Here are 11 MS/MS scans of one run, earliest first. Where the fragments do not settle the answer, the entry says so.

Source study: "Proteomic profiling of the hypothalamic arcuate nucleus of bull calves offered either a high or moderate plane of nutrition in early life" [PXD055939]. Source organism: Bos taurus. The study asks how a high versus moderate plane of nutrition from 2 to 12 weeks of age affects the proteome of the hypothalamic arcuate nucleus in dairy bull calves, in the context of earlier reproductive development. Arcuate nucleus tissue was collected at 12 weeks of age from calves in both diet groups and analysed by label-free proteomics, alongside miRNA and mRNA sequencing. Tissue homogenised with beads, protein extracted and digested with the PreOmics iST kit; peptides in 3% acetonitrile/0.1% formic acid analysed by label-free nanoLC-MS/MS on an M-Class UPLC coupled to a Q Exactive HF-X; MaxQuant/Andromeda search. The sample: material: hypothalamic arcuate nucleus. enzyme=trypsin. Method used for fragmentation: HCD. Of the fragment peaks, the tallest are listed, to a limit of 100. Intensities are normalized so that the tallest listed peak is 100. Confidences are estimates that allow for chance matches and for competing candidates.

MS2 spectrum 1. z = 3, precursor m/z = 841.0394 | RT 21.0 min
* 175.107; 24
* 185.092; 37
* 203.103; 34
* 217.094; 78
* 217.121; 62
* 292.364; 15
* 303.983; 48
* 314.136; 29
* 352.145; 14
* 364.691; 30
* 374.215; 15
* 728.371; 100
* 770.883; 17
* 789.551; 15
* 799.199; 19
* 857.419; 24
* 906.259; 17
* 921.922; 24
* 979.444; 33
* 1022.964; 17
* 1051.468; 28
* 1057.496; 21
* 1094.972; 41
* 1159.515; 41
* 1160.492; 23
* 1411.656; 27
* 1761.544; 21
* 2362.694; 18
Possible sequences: {"TTESGSDSESKPEQEAEPQEAAGR at M+1": 0.90}
Cleavages seen: 11 of 23 | Protein's organism: Bos taurus | Measured neutral mass: 2520.096 Da (M+1 peak) | Stretches of unproven order: S8-K11, P12-Q14, E15-A16, P18-E20, A21-R24
Assignments: 175.11 a2+, 185.09 b2-H2O+, 203.10 b2+, 314.14 b3-H2O+, 364.69 y7++, 374.22 y4+, 728.37 y7+, 857.42 y8+, 921.92 y17++, 979.44 y18++, 1022.96 y19++, 1051.47 y20++, 1057.50 y10+, 1094.97 y21++, 1159.52 y22++, 1411.66 y13+

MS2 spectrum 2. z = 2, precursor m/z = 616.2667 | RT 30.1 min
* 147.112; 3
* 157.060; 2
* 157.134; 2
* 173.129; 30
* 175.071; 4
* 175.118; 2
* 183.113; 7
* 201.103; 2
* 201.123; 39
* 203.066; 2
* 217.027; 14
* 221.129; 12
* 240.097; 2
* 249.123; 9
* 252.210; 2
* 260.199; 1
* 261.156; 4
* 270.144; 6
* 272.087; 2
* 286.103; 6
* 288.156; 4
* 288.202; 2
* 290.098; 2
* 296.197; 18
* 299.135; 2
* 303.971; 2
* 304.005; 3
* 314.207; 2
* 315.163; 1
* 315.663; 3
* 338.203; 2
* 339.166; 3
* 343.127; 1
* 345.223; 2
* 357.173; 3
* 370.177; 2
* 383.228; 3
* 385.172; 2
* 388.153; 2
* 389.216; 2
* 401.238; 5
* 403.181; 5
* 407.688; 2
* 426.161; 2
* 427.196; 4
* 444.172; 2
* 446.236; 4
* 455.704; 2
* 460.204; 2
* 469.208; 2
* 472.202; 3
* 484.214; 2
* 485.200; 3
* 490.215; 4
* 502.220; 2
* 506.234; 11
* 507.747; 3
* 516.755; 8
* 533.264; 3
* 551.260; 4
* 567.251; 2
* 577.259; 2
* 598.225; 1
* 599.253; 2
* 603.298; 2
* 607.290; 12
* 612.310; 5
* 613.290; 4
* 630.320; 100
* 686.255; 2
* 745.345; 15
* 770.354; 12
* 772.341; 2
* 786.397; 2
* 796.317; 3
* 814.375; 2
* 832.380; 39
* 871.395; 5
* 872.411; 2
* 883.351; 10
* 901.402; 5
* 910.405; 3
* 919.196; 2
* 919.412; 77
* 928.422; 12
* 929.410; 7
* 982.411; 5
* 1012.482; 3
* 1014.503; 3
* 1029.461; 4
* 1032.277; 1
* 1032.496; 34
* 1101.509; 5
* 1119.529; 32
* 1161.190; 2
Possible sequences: unassigned
Measured neutral mass: 1230.519 Da

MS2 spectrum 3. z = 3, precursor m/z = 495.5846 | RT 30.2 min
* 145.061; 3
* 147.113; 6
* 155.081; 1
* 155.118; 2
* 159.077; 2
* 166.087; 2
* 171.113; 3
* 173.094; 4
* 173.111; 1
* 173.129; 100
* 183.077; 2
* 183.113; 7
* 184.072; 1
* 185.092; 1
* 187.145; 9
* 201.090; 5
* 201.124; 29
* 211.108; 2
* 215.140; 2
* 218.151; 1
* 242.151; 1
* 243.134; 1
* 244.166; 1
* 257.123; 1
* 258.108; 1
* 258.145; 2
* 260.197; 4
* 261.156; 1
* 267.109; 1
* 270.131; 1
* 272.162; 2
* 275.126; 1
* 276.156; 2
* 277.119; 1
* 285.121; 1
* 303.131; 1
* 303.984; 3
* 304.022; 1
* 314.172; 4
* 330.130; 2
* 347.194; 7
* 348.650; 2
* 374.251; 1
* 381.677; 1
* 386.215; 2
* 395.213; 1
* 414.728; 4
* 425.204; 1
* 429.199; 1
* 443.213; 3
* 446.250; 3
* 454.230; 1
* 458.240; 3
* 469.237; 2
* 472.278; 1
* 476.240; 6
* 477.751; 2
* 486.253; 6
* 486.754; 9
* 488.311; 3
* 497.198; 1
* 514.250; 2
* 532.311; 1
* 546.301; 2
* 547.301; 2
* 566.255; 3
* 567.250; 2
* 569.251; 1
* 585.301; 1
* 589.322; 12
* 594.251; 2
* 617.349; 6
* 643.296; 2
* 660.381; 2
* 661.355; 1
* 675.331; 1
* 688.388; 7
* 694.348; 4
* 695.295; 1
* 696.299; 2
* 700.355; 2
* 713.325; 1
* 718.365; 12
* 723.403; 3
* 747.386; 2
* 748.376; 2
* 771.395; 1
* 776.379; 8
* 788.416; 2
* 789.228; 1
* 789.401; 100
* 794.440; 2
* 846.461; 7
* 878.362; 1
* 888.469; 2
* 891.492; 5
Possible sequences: {"PTEEHPAYTQIAK": 0.45, "another sequence or form": 0.55}
Measured neutral mass: 1483.732 Da
Assignments: 147.11 y1+, 171.11 a2+, 201.12 y2-NH3+, 218.15 y2+, 272.16 y5-NH3++, 381.68 b7++, 446.25 y8++, 566.26 a5+, 569.25 b10-NH3++, 594.25 b5+, 694.35 y12++, 723.40 y6+, 794.44 y7+, 891.49 y8+

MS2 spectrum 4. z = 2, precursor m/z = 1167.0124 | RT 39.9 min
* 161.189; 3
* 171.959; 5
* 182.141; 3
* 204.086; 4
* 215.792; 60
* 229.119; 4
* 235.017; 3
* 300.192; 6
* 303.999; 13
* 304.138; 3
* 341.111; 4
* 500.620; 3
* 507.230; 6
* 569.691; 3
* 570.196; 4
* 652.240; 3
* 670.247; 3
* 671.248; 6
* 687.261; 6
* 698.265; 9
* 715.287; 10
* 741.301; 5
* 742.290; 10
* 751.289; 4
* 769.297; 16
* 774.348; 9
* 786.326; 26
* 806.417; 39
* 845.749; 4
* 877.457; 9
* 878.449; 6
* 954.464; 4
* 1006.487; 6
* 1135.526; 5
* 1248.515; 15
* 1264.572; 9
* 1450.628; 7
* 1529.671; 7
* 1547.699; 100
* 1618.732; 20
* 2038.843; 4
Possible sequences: {"VEEDNQAPGEEEEAPSNAHPLA": 0.90}
Cleavages seen: 10 of 21 | Measured neutral mass: 2332.010 Da | Stretches of unproven order: V1-E2, E3-Q6, G9-E10, P15-H19, P20-A22
Assignments: 229.12 b2+, 300.19 y3+, 507.23 internal PSNAH, 570.20 b5-NH3+, 671.25 internal PGEEEE, 698.27 b6-NH3+, 715.29 b6+, 769.30 b7-NH3+, 774.35 y15++, 786.33 b7+, 806.42 y8+, 877.46 y9+, 1006.49 y10+, 1135.53 y11+, 1264.57 y12+, 1450.63 y14+, 1529.67 y15-H2O+, 1547.70 y15+, 1618.73 y16+

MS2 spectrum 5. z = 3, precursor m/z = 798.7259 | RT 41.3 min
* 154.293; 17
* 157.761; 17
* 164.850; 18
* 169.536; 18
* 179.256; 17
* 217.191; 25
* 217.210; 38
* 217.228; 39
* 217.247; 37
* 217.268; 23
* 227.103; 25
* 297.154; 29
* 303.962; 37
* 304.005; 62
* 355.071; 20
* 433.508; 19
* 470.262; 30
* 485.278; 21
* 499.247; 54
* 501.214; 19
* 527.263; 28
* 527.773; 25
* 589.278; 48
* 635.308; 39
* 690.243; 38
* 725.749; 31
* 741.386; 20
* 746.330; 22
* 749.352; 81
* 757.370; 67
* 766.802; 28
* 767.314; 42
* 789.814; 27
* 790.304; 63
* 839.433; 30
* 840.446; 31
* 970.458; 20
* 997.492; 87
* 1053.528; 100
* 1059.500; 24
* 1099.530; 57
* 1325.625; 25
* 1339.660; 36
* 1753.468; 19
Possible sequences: {"ELRAEAAVSGDPEAPGSNTAPEPK at M+1": 0.90}
Cleavages seen: 6 of 23 | Protein's organism: Bos taurus | Measured neutral mass: 2393.156 Da (M+1 peak) | Stretches of unproven order: E1-A7, S9-D11, P12-E13, P15-A20, P21-K24
Assignments: 470.26 y4+, 499.25 y10++, 741.39 b7+, 840.45 b8+, 997.49 y10+, 1099.53 b11+, 1325.63 b13+

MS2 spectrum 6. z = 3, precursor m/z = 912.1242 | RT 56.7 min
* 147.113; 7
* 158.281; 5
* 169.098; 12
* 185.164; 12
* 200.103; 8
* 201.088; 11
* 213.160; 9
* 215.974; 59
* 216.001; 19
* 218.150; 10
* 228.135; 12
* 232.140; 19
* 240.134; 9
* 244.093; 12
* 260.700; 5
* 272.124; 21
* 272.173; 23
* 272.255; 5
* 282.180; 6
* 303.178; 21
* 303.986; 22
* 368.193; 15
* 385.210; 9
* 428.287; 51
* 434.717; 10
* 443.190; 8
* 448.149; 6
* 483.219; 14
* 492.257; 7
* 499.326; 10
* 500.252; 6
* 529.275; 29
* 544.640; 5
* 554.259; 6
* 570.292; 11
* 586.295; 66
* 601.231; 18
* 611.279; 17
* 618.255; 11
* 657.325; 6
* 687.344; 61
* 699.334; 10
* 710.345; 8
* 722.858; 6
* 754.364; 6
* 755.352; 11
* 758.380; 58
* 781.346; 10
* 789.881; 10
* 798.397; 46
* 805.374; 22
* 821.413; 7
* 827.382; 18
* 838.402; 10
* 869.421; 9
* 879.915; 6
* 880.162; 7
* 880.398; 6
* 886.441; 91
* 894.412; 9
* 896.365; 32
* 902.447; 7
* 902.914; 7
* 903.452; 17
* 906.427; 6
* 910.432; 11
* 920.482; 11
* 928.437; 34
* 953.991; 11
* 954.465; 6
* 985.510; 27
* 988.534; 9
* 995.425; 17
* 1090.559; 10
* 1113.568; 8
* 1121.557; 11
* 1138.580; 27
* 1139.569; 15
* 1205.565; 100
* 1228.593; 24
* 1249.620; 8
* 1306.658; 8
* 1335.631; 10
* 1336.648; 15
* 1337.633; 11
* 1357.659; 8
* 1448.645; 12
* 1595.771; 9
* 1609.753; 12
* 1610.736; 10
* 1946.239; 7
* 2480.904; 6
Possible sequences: {"AEALGQEQTPLPAAQDQVQATGPEAGR at M+1": 0.99}
Cleavages seen: 19 of 26 | Protein's organism: Bos taurus | Measured neutral mass: 2733.351 Da (M+1 peak) | Stretches of unproven order: A1-E2, G5-Q6, P10-L11, P12-A13, A14-Q15, P23-E24, G26-R27
Assignments: 169.10 internal PA, 200.10 internal AQ, 201.09 b2+, 228.14 internal QV, 232.14 y2+, 240.13 internal PAA, 244.09 internal QD, 272.12 b3+, 282.18 internal LPA, 303.18 y3+, 368.19 internal PAAQ, 385.21 b4+, 434.72 y9-H2O++, 443.19 internal GQEQ, 483.22 internal PAAQD, 529.28 y5+, 570.29 b6+, 586.30 y6+, 611.28 internal PAAQDQ, 687.34 y7+, 699.33 b7+, 758.38 y8+, 789.88 y16-NH3++, 798.40 y16++, 821.41 y24+++, 827.38 b8+, 869.42 y9-NH3+, 886.44 y9+, 910.43 b9-H2O+, 928.44 b9+, 953.99 y19++, 985.51 y10+, 1113.57 y11+, 1121.56 b11-NH3+, 1138.58 b11+, 1228.59 y12+, 1306.66 b13+, 1595.77 y16+

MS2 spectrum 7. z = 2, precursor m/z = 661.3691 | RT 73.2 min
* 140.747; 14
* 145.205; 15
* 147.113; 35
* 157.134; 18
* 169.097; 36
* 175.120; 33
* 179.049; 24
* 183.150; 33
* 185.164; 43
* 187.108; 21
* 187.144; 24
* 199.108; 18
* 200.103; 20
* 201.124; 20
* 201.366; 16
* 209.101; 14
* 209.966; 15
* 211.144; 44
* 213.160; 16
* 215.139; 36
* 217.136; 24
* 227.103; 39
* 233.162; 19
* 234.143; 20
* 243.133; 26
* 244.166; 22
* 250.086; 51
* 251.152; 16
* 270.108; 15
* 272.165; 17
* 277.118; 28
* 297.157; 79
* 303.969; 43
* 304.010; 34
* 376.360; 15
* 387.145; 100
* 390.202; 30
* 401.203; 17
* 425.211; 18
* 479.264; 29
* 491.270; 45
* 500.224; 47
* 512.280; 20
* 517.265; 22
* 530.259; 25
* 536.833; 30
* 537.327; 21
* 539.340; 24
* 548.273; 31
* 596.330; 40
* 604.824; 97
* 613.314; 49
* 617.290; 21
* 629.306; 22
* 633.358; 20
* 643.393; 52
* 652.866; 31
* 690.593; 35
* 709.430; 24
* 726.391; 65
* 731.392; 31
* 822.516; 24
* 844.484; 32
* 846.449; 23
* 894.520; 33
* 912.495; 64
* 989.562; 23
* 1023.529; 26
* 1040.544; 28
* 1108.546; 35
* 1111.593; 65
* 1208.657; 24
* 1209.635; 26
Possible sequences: {"IPAQSVILLHAC(cam)": 0.99}
Cleavages seen: 10 of 11 | Protein's organism: Bos taurus | Measured neutral mass: 1320.724 Da | Stretches of unproven order: S5-V6
Assignments: 179.05 y1+, 183.15 a2+, 211.14 b2+, 250.09 y2+, 297.16 internal PAQ, 387.15 y3+, 479.26 b5-H2O+, 500.22 y4+, 536.83 b10++, 596.33 b6+, 604.82 y11++, 613.31 y5+, 652.87 parent-NH3++, 709.43 b7+, 726.39 y6+, 822.52 b8+, 912.50 y8+, 1023.53 y9-NH3+, 1040.54 y9+, 1111.59 y10+, 1208.66 y11+

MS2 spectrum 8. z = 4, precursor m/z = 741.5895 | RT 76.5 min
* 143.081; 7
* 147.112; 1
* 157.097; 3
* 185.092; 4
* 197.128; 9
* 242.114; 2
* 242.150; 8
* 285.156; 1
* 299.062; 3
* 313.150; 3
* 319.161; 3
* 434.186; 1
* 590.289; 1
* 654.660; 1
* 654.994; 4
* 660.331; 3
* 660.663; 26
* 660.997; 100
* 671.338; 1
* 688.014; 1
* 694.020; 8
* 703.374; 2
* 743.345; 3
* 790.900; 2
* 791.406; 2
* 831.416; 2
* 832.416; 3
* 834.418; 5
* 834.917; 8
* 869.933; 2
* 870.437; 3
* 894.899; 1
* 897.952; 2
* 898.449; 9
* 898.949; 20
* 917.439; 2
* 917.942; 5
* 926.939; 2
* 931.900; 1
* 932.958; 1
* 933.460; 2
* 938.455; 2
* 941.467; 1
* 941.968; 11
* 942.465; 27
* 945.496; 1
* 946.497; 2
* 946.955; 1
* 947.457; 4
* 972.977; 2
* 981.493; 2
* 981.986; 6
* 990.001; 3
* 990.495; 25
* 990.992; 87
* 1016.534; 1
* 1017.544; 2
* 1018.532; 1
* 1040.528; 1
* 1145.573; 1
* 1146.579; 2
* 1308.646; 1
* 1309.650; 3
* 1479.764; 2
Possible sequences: unidentified
Measured neutral mass: 2962.329 Da

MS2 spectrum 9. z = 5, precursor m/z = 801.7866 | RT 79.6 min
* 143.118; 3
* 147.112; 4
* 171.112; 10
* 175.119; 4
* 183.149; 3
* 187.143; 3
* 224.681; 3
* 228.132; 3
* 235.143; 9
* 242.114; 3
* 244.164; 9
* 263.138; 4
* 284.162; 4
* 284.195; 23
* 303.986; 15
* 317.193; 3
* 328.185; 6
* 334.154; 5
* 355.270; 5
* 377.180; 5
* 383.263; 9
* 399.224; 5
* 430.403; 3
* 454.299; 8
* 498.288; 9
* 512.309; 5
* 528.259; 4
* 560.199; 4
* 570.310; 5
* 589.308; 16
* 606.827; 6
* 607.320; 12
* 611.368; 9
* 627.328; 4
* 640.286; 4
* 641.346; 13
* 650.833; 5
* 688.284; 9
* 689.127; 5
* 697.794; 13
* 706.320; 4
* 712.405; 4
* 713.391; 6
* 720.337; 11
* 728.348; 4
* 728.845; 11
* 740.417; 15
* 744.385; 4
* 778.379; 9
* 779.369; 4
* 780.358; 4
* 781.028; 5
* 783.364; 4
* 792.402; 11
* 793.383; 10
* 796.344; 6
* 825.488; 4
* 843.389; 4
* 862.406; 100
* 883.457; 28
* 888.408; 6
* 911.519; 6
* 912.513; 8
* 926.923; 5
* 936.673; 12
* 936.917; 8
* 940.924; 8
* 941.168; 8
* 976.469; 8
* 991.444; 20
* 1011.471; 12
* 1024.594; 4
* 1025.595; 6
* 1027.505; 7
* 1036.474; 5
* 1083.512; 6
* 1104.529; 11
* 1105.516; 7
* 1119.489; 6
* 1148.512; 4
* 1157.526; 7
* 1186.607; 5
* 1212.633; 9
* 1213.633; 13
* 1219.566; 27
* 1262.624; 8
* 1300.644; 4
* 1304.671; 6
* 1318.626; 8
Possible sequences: {"VYNLDFNPPHVHGMDDVTGEPLVQQEDDKPEAVAAR at M+2": 0.60, "another sequence or form": 0.40}
Measured neutral mass: 4003.897 Da (M+2 peak)
Assignments: 175.12 y1+, 235.14 a2+, 263.14 b2+, 317.19 y3+, 377.18 b3+, 589.31 y16+++, 713.39 y7+, 720.34 y13-NH3++, 728.85 y13++, 778.38 y14++, 883.46 y16++, 1119.49 b20++

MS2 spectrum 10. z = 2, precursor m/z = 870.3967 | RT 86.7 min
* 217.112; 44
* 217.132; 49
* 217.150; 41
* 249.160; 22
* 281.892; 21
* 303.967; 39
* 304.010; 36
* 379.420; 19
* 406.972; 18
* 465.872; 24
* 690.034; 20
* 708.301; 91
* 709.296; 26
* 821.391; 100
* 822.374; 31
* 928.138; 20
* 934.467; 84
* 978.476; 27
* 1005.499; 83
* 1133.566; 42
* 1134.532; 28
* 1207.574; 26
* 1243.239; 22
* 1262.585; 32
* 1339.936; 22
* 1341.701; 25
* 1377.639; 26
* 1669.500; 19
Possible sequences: unassigned
Measured neutral mass: 1738.779 Da

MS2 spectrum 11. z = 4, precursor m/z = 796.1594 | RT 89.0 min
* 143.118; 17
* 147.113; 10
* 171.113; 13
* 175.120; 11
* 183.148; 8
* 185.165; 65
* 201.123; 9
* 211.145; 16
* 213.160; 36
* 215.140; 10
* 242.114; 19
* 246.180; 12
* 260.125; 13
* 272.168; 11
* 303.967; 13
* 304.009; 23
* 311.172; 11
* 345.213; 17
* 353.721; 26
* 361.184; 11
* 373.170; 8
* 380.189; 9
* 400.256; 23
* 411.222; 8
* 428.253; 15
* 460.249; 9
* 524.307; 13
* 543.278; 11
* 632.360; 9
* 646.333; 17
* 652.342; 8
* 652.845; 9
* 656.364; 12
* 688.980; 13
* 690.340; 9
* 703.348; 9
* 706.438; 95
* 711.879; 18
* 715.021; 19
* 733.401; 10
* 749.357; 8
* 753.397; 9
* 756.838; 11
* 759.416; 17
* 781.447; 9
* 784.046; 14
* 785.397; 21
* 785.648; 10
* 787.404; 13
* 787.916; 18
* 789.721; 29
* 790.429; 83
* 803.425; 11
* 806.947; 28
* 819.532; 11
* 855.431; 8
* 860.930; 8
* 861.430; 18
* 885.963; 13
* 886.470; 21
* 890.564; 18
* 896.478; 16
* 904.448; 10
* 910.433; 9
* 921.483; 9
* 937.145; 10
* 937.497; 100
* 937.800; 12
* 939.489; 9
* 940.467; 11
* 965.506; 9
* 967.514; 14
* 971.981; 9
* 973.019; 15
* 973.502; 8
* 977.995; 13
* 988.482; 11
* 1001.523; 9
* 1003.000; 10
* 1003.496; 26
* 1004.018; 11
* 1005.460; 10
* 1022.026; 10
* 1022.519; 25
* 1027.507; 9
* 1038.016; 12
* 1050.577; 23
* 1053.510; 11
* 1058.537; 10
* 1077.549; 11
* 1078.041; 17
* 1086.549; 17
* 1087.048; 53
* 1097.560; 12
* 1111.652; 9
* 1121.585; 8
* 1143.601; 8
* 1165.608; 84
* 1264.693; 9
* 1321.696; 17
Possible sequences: {"SKSSSYRVLEN(deam)SAPHLLDVEADSGLLYTK at M+1": 0.75, "SKSSSYRVLENSAPHLLDVEADSGLLYTK at M+2": 0.15}
Protein's organism: Bos taurus | Measured neutral mass: 3180.608 Da (M+1 peak)
Assignments (top candidate): 147.11 y1+, 373.17 b4-NH3+, 411.22 y3+, 524.31 y4+, 781.45 y7+, 885.96 y16++, 886.47 y16++ isotope, 896.48 y8+, 921.48 y17++, 967.51 y9+, 1022.52 y19++, 1078.04 y20-H2O++, 1087.05 y20++, 1143.60 y21++